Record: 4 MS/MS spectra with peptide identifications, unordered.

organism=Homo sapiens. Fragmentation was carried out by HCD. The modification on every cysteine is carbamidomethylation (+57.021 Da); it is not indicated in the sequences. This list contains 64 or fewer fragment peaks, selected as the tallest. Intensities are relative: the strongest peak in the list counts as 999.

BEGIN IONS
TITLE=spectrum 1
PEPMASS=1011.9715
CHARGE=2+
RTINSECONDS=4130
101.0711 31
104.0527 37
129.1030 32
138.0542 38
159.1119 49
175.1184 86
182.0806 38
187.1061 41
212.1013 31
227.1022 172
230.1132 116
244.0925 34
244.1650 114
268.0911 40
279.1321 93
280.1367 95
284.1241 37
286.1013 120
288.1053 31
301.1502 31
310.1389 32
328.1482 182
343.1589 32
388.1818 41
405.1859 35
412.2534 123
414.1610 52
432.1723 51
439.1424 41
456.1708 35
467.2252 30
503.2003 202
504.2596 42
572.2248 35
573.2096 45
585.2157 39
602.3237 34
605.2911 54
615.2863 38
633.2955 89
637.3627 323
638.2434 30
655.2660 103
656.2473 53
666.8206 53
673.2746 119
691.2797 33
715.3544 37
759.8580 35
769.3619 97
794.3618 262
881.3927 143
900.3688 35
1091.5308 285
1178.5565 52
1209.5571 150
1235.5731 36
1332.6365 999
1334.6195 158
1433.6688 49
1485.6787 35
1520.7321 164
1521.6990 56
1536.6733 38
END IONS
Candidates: {"DSTQASTPGSPLSPTEYER": "fairly high"}
Elemental formula: C84H131N23O35; Observed mass: 2021.928 Da
Explained peaks: y1+ 175.1184 | y3+ 467.2252 | y6+ 794.3618 | y7+ 881.3927 | y9+ 1091.5308 | y10+ 1178.5565 | y11+ 1235.5731 | y12+ 1332.6365 | y12++ 666.8206 | y13+ 1433.6688 | y14+ 1520.7321 | b4+ 432.1723 | b5+ 503.2003 | b7+ 691.2797 | b3-H2O+ 286.1013 | b4-H2O+ 414.1610 | b6-H2O+ 572.2248 | b6-NH3+ 573.2096 | b7-H2O+ 673.2746 | internal-TQ-H2O 212.1013 | internal-TQ 230.1132 | internal-TQA 301.1502 | internal-PTE-H2O 310.1389 | internal-PTE 328.1482 | internal-STPG 343.1589 | internal-STQA 388.1818 | immonium Q 101.0711

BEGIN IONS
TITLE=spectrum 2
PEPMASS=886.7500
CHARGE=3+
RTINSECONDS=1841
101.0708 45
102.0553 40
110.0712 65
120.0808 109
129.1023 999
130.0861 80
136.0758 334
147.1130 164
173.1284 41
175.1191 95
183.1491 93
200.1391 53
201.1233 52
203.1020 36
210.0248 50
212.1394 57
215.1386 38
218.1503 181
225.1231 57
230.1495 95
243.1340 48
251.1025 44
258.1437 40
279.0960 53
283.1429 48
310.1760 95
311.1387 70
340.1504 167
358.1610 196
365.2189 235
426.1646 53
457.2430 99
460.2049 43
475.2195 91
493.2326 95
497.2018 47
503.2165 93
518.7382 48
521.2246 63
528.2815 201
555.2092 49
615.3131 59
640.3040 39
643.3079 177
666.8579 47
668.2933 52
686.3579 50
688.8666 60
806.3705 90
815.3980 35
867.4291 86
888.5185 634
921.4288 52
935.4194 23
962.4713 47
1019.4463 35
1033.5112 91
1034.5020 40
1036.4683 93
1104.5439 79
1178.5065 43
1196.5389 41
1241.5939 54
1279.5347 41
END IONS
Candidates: {"(carb)-KPIWTRNPDDITNEEYGEFYK": "fairly high"}
Elemental formula: C120H172N30O39; Observed mass: 2657.228 Da
Explained peaks: y1+ 147.1130 | y2+ 310.1760 | y3+ 457.2430 | y5+ 643.3079 | y6+ 806.3705 | y7+ 935.4194 | y9+ 1178.5065 | y10+ 1279.5347 | y1-H2O+ 129.1023 | y1-NH3+ 130.0861 | b3-NH3+ 365.2189 | internal-YGEF 497.2018 | immonium E 102.0553 | immonium F 120.0808 | immonium Y 136.0758

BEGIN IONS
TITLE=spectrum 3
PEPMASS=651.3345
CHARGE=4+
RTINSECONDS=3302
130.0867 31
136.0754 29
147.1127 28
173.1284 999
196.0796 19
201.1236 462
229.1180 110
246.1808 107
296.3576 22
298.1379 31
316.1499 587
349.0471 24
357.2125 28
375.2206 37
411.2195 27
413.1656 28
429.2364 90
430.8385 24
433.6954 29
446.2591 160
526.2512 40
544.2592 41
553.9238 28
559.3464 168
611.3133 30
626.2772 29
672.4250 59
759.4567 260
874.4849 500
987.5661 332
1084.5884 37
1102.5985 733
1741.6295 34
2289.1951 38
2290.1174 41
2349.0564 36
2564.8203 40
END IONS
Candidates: {"(ac)-TNVILSMDNNRSLDLDSIIAEVK": "fairly high"}
Elemental formula: C110H188N30O40S; Observed mass: 2601.309 Da
Explained peaks: y1+ 147.1127 | y2+ 246.1808 | y3+ 375.2206 | y4+ 446.2591 | y5+ 559.3464 | y6+ 672.4250 | y7+ 759.4567 | y8+ 874.4849 | y9+ 987.5661 | y10+ 1102.5985 | y1-NH3+ 130.0867 | y3-H2O+ 357.2125 | y4-NH3+ 429.2364 | y10-H2O+ 1084.5884 | internal-LS-CO 173.1284 | internal-LS 201.1236 | internal-LD 229.1180 | internal-SLD-H2O 298.1379 | internal-SLD 316.1499

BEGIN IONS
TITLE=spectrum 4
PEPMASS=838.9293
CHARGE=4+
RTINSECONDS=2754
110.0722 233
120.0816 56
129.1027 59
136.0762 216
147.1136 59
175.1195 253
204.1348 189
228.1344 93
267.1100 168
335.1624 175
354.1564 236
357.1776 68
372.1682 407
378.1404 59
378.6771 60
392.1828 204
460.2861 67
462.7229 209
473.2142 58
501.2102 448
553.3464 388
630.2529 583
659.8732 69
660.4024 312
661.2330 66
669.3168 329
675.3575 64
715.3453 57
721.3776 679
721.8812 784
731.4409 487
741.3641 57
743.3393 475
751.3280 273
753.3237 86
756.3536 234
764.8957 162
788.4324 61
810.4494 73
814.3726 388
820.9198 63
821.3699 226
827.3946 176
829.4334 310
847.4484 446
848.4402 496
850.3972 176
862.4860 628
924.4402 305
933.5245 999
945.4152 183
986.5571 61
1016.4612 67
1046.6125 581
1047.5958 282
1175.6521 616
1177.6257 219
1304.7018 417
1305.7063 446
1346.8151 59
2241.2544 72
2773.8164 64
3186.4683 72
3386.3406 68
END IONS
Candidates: {"(carb)-LKPNMVTPGHACPIKYTPEEIAMATVTALR": "fairly high"}
Elemental formula: C147H242N40O43S3; Observed mass: 3351.688 Da
Explained peaks: y1+ 175.1195 | y4+ 460.2861 | y6+ 660.4024 | y7+ 731.4409 | y8+ 862.4860 | y9+ 933.5245 | y10+ 1046.6125 | y11+ 1175.6521 | y12+ 1304.7018 | y21-H2O++ 1177.6257 | b13-NH3++ 715.3453 | a1+ 129.1027 | immonium H 110.0722 | immonium Y 136.0762 | y12+ isotope 1305.7063